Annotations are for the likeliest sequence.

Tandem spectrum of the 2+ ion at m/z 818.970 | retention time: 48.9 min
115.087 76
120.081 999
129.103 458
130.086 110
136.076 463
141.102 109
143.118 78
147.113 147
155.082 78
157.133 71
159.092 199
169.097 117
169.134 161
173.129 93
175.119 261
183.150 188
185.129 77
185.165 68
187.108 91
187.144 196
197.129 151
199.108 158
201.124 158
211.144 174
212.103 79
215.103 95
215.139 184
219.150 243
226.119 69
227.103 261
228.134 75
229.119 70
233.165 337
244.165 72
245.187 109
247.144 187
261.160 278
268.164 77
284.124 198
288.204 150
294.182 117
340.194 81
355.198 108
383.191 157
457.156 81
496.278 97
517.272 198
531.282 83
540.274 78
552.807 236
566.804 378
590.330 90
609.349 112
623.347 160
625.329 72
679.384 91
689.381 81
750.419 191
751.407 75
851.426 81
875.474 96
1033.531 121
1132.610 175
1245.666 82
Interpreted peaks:
m/z 245.19: y2 +LL
m/z 169.10: b2 +AP
m/z 226.12: b3 +G
m/z 540.27: b6 +GKE
m/z 750.42: b8 +PL
m/z 1033.53: b11 +PEG
m/z 517.27: b11++
m/z 1132.61: b12 +V
m/z 566.80: b12++
m/z 1245.67: b13 +L
m/z 623.35: b13++
m/z 141.10: a2
m/z 212.10: int PGG
m/z 284.12: int PEG
m/z 355.20: int KEP
m/z 383.19: int PEGV
m/z 496.28: int PEGVL
m/z 120.08: imm(F)
Best match: APGGKEPLPEGVLFLL - confident, 99%
PTMs: none
Chemical formula: C78H125N17O21
Share of listed intensity explained: 34%
Taxon: Echinococcus multilocularis
Observed mass: 1635.925 Da

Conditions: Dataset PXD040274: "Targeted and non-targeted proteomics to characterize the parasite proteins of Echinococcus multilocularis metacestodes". In terms of species, the sample is from Echinococcus multilocularis. Recorded for this sample: material: metacestode vesicle tissue; method: nanoLC C18, Q Exactive, data-dependent label-free. The protease here was trypsin. Fragmentation type: HCD.